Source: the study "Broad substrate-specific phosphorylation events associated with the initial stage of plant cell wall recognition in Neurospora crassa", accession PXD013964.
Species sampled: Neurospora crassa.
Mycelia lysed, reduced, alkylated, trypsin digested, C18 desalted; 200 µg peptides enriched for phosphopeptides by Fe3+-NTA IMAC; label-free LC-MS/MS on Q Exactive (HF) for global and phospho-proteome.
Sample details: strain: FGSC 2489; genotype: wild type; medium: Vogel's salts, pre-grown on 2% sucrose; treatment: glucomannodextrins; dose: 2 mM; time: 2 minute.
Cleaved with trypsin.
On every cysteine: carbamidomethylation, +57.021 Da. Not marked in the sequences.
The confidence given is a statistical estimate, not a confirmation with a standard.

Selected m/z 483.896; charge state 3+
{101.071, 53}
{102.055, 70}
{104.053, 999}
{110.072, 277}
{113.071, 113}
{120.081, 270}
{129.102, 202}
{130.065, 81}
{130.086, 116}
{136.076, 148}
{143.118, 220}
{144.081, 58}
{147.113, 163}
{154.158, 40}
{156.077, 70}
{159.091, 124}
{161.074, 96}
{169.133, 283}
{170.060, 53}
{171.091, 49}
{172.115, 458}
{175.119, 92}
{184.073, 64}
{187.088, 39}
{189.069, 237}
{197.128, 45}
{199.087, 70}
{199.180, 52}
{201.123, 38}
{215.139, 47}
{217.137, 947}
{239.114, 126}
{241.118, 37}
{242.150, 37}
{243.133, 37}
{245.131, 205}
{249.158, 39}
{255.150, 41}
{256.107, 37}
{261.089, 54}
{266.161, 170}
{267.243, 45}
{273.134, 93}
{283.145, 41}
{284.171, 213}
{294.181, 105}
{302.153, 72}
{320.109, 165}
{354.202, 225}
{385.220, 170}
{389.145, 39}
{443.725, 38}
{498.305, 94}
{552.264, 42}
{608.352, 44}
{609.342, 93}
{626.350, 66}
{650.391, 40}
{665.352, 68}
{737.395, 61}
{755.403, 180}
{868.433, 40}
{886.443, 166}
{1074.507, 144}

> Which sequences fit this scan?
MLMGMMEQLTHK
Estimated confidence: 99%

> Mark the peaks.
104.053 imm. M, 217.137 a2+, 110.072 imm. H, 189.069 int(MG), 284.171 y2+, 245.131 b2+, 129.102 y1-H2O+, 755.403 y6+, 385.220 y3+, 266.161 y2-H2O+, 886.443 y7+, 320.109 int(MGM), 147.113 y1+, 1074.507 y9+, 239.114 int(TH), 130.086 y1-NH3+, 161.074 int(MG-CO), 498.305 y4+, 302.153 int(LMG), 102.055 imm. E, 737.395 y6-H2O+, 261.089 int(ME), 101.071 imm. Q, 215.139 int(LT), 197.128 int(LT-H2O), 608.352 y5-H2O+, 868.433 y7-H2O+, 389.145 int(MEQ), 443.725 y7++, 242.150 int(QL)

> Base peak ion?
That peak, m/z 104.053, is imm. M: the immonium ion of methionine.

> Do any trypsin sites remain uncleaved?
No, none.

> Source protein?
Peroxin (pex19, Q1K773), residues 215 to 226.